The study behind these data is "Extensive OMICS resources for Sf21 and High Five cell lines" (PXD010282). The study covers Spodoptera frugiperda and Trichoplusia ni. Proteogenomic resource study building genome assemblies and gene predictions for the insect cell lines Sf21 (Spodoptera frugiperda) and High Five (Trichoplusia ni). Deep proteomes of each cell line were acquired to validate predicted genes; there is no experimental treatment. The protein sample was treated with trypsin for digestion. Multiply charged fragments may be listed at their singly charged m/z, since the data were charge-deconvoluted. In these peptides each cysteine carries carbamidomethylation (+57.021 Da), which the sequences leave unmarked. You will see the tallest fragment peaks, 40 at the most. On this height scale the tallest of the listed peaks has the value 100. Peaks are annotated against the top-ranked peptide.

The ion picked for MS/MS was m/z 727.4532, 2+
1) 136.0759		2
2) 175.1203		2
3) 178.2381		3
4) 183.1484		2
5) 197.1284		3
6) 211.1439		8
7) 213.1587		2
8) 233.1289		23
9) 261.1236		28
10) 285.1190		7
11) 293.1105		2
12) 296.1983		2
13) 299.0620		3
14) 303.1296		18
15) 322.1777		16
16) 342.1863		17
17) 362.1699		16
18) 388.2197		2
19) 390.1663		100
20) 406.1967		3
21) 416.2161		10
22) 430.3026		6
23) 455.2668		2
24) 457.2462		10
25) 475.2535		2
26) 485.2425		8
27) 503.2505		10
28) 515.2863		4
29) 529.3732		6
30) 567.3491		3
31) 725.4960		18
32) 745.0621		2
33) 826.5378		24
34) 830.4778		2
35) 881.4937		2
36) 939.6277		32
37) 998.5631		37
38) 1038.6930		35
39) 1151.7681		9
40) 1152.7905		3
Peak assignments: 430.3026 (y4), 529.3732 (y5 +V), 725.4960 (y7 +PV), 826.5378 (y8 +T), 939.6277 (y9 +I), 1038.6930 (y10 +V), 1151.7681 (y11 +I), 303.1296 (b3 +SSQ), 416.2161 (b4 +I), 515.2863 (b5 +V), 285.1190 (b3-H2O), 388.2197 (a4), 296.1983 (int. PVV)
Possible identities:
1) SSQIVITPVVGLLK - 0.99
Modified residues: none; Chemical formula: C67H120N16O19; Theoretical neutral mass: 1452.8916 Da; Error: +0.2 ppm; Intensity explained: 36%; Bond coverage: 7 of 13; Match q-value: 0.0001; Neutral mass: 1452.892 Da